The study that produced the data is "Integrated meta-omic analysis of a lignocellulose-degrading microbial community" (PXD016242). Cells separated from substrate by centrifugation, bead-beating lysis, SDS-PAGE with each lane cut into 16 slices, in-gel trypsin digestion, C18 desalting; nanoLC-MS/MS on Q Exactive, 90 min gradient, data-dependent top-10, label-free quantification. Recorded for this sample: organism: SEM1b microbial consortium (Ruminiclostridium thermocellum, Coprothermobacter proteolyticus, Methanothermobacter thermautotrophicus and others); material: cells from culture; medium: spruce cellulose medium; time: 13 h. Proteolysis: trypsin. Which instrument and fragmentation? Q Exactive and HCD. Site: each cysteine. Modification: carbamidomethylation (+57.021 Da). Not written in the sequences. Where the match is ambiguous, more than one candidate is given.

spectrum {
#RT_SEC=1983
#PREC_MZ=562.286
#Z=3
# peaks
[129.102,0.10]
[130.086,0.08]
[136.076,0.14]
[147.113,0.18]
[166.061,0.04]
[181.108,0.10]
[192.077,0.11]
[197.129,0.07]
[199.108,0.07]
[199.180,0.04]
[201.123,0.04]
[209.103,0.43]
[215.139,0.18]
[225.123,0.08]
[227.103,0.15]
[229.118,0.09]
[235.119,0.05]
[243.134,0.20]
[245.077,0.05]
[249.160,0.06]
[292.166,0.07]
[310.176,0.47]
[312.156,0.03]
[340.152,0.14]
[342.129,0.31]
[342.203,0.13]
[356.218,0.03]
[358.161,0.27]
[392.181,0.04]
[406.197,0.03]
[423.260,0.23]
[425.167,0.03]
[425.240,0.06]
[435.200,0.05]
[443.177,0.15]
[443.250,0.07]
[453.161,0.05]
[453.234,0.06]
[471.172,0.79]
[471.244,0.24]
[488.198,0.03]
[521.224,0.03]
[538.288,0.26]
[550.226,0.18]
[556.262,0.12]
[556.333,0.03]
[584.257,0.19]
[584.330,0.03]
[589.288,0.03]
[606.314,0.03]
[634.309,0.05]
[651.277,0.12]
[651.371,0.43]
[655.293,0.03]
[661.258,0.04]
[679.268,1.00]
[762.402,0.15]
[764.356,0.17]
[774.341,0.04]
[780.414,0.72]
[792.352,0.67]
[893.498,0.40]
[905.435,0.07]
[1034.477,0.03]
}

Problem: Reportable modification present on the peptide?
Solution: None.

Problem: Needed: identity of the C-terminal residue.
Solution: Lysine (K)

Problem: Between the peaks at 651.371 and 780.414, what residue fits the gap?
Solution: They sit 129.043 apart, and that matches glutamate (E) (residue mass 129.043).

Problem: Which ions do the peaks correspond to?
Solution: b(6) 679.268, int PEDE 471.172, y(6) 780.414, b(7) 792.352, y(2) 310.176, y(5) 651.371, b(2) 209.103, y(7) 893.498, int PED 342.129, int DEI 358.161, y(4) 538.288, int DEII 471.244, y(3) 423.260, int EI 243.134, int PEDEI 584.257, y(1) 147.113, b(5) 550.226, int EI-CO 215.139, a(7) 764.356, int PE 227.103, y(6)-H2O 762.402, int DEI-H2O 340.152, Imm-Y 136.076, int LDL 342.203, a(6) 651.277, y(1)-H2O 129.102, a(2) 181.108, int LD 229.118, int EI-H2O 225.123, y(1)-NH3 130.086, y(2)-H2O 292.166, int PE-CO 199.108, b(8) 905.435, b(4) 435.200, int HP 235.119, int ED 245.077, b(6)-H2O 661.258, int LD-CO 201.123, b(7)-H2O 774.341, int DLY 392.181, b(9) 1034.477, int EII 356.218

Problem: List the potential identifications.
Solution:
#1 AHPEDEIIELDLYK [99%]

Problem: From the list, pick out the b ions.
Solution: b2, b4, b5, b6, b7, b8 and b9.

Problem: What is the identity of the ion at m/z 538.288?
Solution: The ion observed at m/z 538.288 is y(4). It represents the last 4 residues (DLYK), charge 1+.

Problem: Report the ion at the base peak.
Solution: You are looking at b(6) at m/z 679.268, which corresponds to the first 6 residues (AHPEDE), charge 1+.

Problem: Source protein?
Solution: FMN-dependent NADH:quinone oxidoreductase (azoR, B5Y659, Coprothermobacter proteolyticus), residues 33 to 46.